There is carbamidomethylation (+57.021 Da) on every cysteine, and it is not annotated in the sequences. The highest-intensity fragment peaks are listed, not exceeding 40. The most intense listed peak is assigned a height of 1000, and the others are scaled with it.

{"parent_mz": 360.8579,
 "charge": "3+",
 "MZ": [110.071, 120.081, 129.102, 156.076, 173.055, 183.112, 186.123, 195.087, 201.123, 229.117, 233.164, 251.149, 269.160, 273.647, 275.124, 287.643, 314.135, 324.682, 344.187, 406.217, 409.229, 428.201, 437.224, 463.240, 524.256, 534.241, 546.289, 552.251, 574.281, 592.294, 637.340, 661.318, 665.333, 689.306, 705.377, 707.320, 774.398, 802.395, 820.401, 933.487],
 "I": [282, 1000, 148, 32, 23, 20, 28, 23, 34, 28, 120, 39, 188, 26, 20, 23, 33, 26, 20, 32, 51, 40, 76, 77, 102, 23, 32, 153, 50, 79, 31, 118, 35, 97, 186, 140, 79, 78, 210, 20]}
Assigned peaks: y2 +HL 269.16, y3 +H 406.22, y4 +G 463.24, y6 2+ +GK 324.68, y7 +G 705.38, y8 +D 820.40, y9 +L 933.49, y2-H2O 251.15, y8-H2O 802.40, a2 233.16, internal DG 173.06, internal GK 186.12, internal GH 195.09, internal LD-CO 201.12, internal LD 229.12, internal HH 275.12, imm H 110.07, imm F 120.08
Interpretation: FLDGGKGHHL [0.99]
Modified residues: none
Molecular formula: C49H73N15O13
Calculated mass: 1079.5512 Da
Precursor mass error: +0.6 ppm
Intensity explained: 63%
Bonds covered: 7 of 9
Protein: Torsin-1A-interacting protein 2 (TOR1AIP2, Q8NFQ8)
Neutral mass: 1079.552 Da
Stretches of unproven order: G5-K6, H9-L10

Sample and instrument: PMA-differentiated THP-1 cells infected with BCG-GFP; lysis, immunoprecipitation with W6/32 (HLA class I), acid elution, RP-HPLC cleanup into two pooled fractions (odd/even); nanoLC-MS/MS on Orbitrap Fusion Lumos, HCD, searched with no enzyme specificity. The analysis was done without digesting the sample with a protease. The peptides were measured on Orbitrap Fusion Lumos.